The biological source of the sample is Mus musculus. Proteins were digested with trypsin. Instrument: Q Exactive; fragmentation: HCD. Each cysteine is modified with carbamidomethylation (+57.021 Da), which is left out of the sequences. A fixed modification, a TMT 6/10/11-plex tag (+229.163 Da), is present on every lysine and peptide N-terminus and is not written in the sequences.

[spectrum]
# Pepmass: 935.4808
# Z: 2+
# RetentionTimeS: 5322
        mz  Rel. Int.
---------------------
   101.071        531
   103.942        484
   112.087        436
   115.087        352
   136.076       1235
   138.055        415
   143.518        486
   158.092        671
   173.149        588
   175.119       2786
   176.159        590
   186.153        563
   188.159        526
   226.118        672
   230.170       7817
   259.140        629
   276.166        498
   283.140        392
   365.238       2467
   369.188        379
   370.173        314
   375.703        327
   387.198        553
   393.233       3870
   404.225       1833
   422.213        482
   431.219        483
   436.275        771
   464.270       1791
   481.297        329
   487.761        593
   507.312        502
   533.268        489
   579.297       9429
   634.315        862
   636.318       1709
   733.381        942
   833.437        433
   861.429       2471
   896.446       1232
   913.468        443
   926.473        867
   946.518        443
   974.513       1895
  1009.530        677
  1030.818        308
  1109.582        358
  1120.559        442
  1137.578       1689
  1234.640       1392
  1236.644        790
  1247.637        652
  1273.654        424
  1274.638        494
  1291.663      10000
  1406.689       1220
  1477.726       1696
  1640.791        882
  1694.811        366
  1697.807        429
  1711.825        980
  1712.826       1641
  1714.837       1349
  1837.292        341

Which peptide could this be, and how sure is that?
  YADGPQLYVTEQTR	99%

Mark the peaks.
101.071	imm. Q
112.087	imm. R-NH3
136.076	imm. Y
158.092	y1-NH3
175.119	y1
226.118	internal-PQ
230.170	cleaved tag
259.140	y2-NH3
276.166	y2
283.140	internal-GPQ
365.238	a1
387.198	y3-NH3
393.233	b1
404.225	y3
436.275	a2
464.270	b2
533.268	y4
579.297	b3
634.315	y5
636.318	b4
833.437	a6
861.429	b6
896.446	y7
926.473	prec-H2O++
946.518	a7
974.513	b7
1009.530	y8
1109.582	a8
1120.559	b8-NH3
1137.578	b8
1234.640	y10
1236.644	b9
1273.654	y11-H2O
1274.638	y11-NH3
1291.663	y11
1406.689	y12
1477.726	y13

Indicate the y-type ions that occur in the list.
y1, y2, y3, y4, y5, y7, y8, y10, y11, y12 and y13.

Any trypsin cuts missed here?
Missed sites: 0.

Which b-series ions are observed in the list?
b1, b2, b3, b4, b6, b7, b8 and b9.